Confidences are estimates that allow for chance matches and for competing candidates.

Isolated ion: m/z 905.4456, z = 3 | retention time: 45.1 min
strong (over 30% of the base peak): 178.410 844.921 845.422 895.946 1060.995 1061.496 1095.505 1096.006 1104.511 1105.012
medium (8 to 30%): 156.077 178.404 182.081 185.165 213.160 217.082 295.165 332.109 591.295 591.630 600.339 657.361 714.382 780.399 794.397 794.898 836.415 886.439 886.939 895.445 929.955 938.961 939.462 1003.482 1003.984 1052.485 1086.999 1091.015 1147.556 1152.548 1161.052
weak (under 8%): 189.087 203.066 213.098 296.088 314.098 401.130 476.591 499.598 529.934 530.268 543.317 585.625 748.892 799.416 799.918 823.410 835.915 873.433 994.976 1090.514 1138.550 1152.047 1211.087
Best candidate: (tmtpro)-ERPTPSLNNNC(cam)TTSEDSLVLY
Estimated confidence: near certain
Modifications: a TMTpro tag on the N-terminus and carbamidomethylation on C11
Calculated mass: 2713.3190 Da
Protein match: Bifunctional glutamate/proline--tRNA ligase (EPRS1, P07814)
Position in protein: 734-754
Neutral mass: 2713.315 Da
Order taken from the database: E1-L7
Ion assignments:
182.081	y(1)
185.165	int LV-CO
189.087	int TS
203.066	int DS
213.160	int LV
217.082	int SE
295.165	y(2)
314.098	int SED-H2O
332.109	int SED
543.317	b(7) 2+
600.339	b(8) 2+
657.361	b(9) 2+
714.382	b(10) 2+
794.397	b(11) 2+
794.898	b(11) 2+ iso1
835.915	b(12)-H2O 2+
836.415	b(12)-NH3 2+
844.921	b(12) 2+
845.422	b(12) 2+ iso1
886.439	b(13)-H2O 2+
886.939	b(13)-NH3 2+
895.445	b(13) 2+
895.946	b(13) 2+ iso1
929.955	b(14)-H2O 2+
938.961	b(14) 2+
939.462	b(14) 2+ iso1
994.976	b(15)-NH3 2+
1003.482	b(15) 2+
1003.984	b(15) 2+ iso1
1052.485	b(16)-NH3 2+
1060.995	b(16) 2+
1061.496	b(16) 2+ iso1
1095.505	b(17)-H2O 2+
1096.006	b(17)-NH3 2+
1104.511	b(17) 2+
1105.012	b(17) 2+ iso1
1152.047	b(18)-H2O 2+
1152.548	b(18)-NH3 2+
1161.052	b(18) 2+

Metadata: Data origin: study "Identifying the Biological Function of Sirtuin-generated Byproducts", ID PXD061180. The sample was prepared from Homo sapiens. The sample: strain: HCT116; material: cell lysate; extract: soluble fraction after 48-58 °C heat gradient; multiplexed treatments: water control, O-acetyl-ADP-ribose, ADP-ribose, nicotinamide, NAD, AMP (1 mM each). Digestion was done with trypsin. The mass spectrometer used was Orbitrap Fusion Lumos, with HCD as the fragmentation method.